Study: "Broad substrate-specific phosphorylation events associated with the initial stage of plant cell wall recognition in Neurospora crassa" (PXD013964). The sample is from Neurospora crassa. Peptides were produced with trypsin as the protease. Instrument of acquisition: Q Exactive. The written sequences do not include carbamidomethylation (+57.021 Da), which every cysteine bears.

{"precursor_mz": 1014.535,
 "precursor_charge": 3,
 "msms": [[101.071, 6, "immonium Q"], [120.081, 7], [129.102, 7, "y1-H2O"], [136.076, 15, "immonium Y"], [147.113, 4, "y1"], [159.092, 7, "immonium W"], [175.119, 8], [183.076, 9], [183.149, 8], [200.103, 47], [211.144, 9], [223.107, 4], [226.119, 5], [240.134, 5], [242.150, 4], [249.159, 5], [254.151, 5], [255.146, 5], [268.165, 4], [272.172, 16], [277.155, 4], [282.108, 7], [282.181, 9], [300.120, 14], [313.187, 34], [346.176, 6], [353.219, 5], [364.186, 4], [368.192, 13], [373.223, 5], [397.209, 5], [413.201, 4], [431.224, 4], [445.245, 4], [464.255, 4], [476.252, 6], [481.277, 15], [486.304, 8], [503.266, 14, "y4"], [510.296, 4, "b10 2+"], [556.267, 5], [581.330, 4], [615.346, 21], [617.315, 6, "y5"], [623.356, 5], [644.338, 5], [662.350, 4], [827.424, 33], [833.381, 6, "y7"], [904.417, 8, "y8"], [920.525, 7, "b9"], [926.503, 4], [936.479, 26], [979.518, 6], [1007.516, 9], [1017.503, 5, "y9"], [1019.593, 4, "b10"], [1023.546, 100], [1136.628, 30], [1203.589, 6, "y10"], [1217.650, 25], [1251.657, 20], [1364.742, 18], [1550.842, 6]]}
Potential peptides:
- VLGVTHALEVGTLGGYSAIWLASENPQMK	90%
Source protein: O-methyltransferase family 3 (NCU09674, Q1K6Q9) | Location: 74-102 | Species: Neurospora crassa | Observed mass: 3040.583 Da | Order not shown by the fragments: V1-E9, G11-I19, S23-E24, P26-M28